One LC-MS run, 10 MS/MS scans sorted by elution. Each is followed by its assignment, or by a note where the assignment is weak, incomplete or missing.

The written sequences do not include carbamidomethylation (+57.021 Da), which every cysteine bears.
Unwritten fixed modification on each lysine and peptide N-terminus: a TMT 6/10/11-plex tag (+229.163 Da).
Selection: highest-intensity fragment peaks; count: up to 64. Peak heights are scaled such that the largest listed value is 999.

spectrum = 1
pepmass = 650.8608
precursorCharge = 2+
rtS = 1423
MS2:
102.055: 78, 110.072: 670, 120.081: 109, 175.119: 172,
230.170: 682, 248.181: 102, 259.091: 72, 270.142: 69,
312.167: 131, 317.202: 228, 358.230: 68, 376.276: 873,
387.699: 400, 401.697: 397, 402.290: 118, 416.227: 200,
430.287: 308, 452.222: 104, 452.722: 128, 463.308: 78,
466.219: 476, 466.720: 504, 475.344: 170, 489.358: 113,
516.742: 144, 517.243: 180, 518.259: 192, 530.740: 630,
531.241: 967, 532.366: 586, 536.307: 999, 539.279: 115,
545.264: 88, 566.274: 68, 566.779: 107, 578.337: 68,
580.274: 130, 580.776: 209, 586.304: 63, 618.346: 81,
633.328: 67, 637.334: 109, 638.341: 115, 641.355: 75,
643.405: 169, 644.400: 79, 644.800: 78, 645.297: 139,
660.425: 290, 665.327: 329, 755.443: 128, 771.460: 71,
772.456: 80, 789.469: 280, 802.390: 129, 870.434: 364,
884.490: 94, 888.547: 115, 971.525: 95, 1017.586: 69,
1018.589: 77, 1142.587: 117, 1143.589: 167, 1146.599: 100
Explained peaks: y1 = 175.119, y4 = 416.227, y5 = 545.264, y8 = 870.434, b1 = 317.202, b2 = 430.287, b5 = 755.443, b6 = 884.490, b7 = 971.525, y3-NH3 = 312.167, a2 = 402.290, p-H2O^2 = 641.355, imm E = 102.055, tag ion = 230.170
Likeliest peptide: SIPVEESPGR at M+1
Confidence: medium, 80%

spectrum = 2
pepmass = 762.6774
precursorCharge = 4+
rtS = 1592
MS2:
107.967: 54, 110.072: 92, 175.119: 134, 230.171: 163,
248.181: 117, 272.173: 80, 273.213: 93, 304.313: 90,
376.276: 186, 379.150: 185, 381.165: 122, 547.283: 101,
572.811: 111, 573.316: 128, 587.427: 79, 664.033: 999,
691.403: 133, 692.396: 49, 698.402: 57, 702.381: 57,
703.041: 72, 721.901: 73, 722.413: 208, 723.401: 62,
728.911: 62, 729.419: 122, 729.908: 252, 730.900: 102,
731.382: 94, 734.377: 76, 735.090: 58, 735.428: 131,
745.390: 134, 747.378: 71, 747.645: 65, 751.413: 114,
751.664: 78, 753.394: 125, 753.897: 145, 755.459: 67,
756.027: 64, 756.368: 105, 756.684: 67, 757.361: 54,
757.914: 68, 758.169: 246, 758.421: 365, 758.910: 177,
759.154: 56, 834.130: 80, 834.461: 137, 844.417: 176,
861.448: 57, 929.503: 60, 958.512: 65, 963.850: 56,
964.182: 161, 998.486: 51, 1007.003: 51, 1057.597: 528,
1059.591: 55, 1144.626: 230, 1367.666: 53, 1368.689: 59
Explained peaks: y1 = 175.119, y5 = 547.283, y8 = 844.417, y14^2 = 734.377, y18^3 = 664.033, y19^3 = 702.381, y20^3 = 745.390, b1 = 587.427, b5 = 1057.597, b14^3 = 692.396, b15^3 = 735.090, b18^3 = 834.130, p-H2O^4 = 757.914, p-NH3^4 = 758.169, tag ion = 230.171, b15^3 13C = 735.428, p-NH3^4 13C = 758.421, b18^3 13C = 834.461
Likeliest peptide: KPEEDLRPRPPSLTQPAETPSSR at M+1
Confidence: fairly high, 85%
Bond coverage: 9 of 22

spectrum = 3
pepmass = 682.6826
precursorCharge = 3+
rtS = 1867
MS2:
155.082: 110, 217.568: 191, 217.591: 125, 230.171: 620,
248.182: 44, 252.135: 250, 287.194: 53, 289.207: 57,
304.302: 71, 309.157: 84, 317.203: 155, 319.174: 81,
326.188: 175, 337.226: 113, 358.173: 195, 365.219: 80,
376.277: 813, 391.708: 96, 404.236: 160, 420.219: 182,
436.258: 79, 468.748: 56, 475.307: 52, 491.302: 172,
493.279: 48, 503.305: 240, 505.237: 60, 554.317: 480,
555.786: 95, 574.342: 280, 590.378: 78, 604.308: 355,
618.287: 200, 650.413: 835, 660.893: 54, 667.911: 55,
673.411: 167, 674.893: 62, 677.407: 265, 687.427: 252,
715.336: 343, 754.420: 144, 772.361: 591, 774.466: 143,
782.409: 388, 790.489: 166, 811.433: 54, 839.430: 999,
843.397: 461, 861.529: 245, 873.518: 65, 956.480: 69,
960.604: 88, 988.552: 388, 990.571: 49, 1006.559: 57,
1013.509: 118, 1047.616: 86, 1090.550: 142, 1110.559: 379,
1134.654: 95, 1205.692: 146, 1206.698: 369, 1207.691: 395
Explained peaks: y3 = 319.174, y5 = 505.237, y6 = 618.287, y7 = 715.336, y7^2 = 358.173, y8 = 772.361, y9 = 843.397, y10 = 956.480, y11 = 1013.509, y12 = 1110.559, y12^2 = 555.786, y13^2 = 604.308, b1 = 287.194, b4 = 554.317, b6 = 782.409, b7 = 839.430, b10 = 1090.550, a7 = 811.433, internal GPP = 252.135, internal GPPG = 309.157, internal PPGL = 365.219, internal PPGLA = 436.258, internal PPGLAG = 493.279, tag ion = 230.171
Likeliest peptide: GPP(ox)GPMGPPGLAGPP(ox)GESGR
Confidence: medium, 70%

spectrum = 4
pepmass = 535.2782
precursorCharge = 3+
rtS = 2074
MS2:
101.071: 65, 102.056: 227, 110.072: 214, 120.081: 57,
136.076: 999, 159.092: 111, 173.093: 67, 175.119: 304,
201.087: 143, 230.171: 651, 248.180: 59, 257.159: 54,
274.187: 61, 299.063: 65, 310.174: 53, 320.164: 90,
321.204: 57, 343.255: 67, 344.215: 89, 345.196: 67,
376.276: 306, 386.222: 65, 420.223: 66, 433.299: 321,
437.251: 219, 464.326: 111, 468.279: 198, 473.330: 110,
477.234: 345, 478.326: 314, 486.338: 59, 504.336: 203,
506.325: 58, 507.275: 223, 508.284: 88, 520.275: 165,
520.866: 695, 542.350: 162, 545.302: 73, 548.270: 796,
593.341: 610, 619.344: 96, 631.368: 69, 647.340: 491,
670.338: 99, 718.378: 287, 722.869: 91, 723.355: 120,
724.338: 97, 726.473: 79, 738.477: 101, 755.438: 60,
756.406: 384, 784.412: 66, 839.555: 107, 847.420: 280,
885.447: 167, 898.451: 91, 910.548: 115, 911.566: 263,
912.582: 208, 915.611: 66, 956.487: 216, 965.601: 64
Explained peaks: y1 = 175.119, y2 = 274.187, y3 = 437.251, y5 = 593.341, y6 = 756.406, y7 = 885.447, y8 = 956.487, b2 = 477.234, b3 = 548.270, b4 = 647.340, b5 = 718.378, b6 = 847.420, y2-NH3 = 257.159, y3-NH3 = 420.223, a3 = 520.275, a4 = 619.344, internal AE-CO = 173.093, internal AE = 201.087, internal YGV = 320.164, imm E = 102.056, imm Y = 136.076, tag ion = 230.171
Likeliest peptide: SCAVAEYGVYVR at M+1
Confidence: high, 99%
Bond coverage: 9 of 11

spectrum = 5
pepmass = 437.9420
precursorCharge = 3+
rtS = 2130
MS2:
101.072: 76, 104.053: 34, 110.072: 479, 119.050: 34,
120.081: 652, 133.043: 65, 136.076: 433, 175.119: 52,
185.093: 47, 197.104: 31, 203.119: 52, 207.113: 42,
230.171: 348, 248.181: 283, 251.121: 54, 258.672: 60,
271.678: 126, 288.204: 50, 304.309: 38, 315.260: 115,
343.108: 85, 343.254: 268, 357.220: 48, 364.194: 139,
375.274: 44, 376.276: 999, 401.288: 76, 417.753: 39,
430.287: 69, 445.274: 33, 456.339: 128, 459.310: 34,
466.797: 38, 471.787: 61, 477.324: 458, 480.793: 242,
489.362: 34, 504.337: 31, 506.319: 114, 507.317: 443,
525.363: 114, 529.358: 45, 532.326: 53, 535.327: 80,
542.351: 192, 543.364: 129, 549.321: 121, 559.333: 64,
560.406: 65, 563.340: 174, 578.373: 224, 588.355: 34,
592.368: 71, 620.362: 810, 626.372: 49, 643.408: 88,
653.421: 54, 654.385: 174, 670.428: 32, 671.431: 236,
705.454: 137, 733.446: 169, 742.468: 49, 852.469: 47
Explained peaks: y1 = 376.276, y2 = 477.324, y3 = 578.373, b1 = 343.254, b2 = 506.319, b3 = 563.340, b4 = 620.362, b5 = 733.446, y2-H2O = 459.310, a1 = 315.260, a4 = 592.368, a5 = 705.454, imm Y = 136.076, tag ion = 230.171
Likeliest peptide: IYGGLTTK at M+1
Confidence: high, 99%
Bond coverage: 7 of 7

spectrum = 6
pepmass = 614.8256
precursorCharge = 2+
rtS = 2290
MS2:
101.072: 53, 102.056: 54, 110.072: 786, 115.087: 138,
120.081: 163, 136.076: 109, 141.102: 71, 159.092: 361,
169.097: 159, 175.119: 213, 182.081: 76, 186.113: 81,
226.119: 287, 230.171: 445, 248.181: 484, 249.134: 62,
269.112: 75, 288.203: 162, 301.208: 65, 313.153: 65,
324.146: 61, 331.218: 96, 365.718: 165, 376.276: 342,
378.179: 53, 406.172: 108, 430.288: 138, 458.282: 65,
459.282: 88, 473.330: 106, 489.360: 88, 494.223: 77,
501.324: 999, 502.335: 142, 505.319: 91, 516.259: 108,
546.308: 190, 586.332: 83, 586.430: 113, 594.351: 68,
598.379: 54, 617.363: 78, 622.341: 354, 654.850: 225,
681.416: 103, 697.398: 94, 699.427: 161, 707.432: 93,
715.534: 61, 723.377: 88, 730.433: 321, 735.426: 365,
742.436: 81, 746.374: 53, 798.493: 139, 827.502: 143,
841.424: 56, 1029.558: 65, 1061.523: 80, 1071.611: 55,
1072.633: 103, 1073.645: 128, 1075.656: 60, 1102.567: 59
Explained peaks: y1 = 182.081, y2 = 269.112, y4 = 494.223, b1 = 301.208, b3 = 459.282, b4 = 622.341, b5 = 735.426, b8-H2O = 1029.558, a5 = 707.432, imm Q = 101.072, imm Y = 136.076, tag ion = 230.171
Likeliest peptide: AGTYLPQSY
Confidence: medium, 75%

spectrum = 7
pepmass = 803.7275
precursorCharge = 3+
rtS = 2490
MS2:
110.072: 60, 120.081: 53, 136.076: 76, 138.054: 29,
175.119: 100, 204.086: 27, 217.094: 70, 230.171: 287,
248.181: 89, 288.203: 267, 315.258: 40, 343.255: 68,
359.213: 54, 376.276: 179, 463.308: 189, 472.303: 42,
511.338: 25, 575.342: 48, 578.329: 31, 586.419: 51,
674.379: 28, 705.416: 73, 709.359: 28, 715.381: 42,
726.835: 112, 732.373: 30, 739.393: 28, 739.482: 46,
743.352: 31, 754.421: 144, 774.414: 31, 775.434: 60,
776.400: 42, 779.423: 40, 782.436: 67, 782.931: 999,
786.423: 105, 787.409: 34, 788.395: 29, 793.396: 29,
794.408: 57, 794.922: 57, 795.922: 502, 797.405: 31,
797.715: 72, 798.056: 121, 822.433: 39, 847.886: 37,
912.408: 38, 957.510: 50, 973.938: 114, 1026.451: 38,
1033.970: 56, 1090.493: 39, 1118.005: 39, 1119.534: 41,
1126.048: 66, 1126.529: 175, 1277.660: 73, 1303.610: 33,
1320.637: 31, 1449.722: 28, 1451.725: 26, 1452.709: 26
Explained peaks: none made
Likeliest peptide: unidentified

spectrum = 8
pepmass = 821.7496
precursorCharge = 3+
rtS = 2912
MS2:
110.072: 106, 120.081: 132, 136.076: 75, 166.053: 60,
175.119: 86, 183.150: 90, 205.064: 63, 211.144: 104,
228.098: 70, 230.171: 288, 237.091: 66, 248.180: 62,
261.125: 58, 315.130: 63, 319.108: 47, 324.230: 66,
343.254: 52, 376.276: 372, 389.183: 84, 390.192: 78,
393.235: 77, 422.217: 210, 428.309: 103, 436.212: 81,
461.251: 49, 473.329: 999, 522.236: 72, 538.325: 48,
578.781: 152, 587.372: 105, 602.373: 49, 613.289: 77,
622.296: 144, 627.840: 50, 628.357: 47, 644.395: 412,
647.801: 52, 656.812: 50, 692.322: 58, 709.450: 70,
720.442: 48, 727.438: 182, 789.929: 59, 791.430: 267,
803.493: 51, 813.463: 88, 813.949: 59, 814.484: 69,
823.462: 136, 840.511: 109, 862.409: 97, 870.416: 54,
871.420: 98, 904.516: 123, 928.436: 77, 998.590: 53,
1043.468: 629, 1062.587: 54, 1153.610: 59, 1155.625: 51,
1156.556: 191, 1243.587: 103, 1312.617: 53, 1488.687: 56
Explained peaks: y1 = 376.276, y2 = 473.329, y3 = 587.372, y4 = 644.395, y5 = 791.430, y6 = 904.516, y8 = 1062.587, b1 = 393.235, b5 = 871.420, b6 = 928.436, b7 = 1043.468, b8 = 1156.556, b9 = 1243.587, b12 = 1488.687, y6-CH4SO = 840.511, y8-CH4SO = 998.590, b10-H2O = 1312.617, internal M(ox)G = 205.064, internal IM(ox) = 261.125, internal M(ox)GN = 319.108, internal AIM(ox)G = 389.183, imm F = 120.081, imm Y = 136.076, tag ion = 230.171
Likeliest peptide: YFD(-h2o)SFGDLSSASAIM(ox)GNPK
Confidence: low, 50%
Other candidates: YFDS(-h2o)FGDLSSASAIM(ox)GNPK (very low, 35%)

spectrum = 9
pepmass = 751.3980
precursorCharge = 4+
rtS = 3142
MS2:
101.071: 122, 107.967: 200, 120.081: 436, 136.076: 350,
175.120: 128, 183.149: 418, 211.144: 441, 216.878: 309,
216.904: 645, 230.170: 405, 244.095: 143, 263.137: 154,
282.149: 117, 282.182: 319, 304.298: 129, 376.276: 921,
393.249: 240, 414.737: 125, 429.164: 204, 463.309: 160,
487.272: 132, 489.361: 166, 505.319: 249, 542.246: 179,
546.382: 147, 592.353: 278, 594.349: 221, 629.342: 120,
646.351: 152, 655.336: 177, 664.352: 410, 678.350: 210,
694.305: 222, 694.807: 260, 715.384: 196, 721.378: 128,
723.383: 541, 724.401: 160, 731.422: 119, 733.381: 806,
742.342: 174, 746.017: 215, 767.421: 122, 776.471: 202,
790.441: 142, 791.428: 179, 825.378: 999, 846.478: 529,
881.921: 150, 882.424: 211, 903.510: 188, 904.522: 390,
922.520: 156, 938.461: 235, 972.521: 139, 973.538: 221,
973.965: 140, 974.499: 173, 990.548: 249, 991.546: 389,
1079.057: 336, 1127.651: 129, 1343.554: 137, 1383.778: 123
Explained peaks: y1 = 175.120, y7 = 629.342, y19^2 = 825.378, y20^2 = 881.921, y21^2 = 938.461, y22^2 = 973.965, y24^2 = 1079.057, b4 = 646.351, b5 = 733.381, b6 = 846.478, b9 = 1127.651, b5-H2O = 715.384, internal PLA = 282.182, tag ion = 230.170, y20^2 13C = 882.424
Likeliest peptide: SSLESIPLALLPAAAAGASTGEDTAGAGPR with a sodium ion in place of a proton (+21.982 Da) (unlocalised)
Confidence: low, 40%

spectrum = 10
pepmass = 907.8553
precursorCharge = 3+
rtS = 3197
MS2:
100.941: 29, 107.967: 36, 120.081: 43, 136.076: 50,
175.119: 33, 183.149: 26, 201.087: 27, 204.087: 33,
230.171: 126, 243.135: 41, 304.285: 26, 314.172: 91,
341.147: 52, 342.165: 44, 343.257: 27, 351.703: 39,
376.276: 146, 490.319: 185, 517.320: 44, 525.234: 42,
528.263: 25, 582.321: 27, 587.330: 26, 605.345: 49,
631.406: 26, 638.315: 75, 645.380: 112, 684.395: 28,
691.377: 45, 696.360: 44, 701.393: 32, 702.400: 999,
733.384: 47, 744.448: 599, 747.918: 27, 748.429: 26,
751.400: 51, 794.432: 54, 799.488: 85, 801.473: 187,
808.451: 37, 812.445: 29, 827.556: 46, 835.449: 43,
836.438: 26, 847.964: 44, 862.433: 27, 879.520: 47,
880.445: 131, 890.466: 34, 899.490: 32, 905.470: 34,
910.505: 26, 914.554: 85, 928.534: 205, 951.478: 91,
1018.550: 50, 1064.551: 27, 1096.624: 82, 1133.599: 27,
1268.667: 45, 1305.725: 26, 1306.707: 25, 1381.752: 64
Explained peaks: y1 = 376.276, y3 = 490.319, y4 = 605.345, y5 = 702.400, y5^2 = 351.703, y6 = 801.473, y7 = 914.554, b3 = 517.320, b4 = 645.380, b5 = 744.448, b7 = 928.534, b9 = 1096.624, b11 = 1268.667, b12 = 1381.752, y5-H2O = 684.395, internal EA = 201.087, internal IE = 243.135, internal IEA = 314.172, internal PAN(deam)G = 341.147, internal PSPAN(deam)G = 525.234, tag ion = 230.171
Likeliest peptide: TSVQVPSPAN(deam)GIIEALLVPDGGK
Confidence: fairly high, 90%
Bond coverage: 13 of 22

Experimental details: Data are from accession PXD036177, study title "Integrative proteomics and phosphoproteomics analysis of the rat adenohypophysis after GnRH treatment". Sample organism: Rattus norvegicus. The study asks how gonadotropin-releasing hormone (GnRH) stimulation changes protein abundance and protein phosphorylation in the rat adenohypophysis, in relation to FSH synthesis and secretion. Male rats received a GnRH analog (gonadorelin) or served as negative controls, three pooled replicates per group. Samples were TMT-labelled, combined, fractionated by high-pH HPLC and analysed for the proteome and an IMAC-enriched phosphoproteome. Recorded for this sample: material: adenohypophysis; multiplexed conditions: negative control and GnRH (gonadorelin) treated. Digested with trypsin. Data were collected with HCD fragmentation on Q Exactive HF.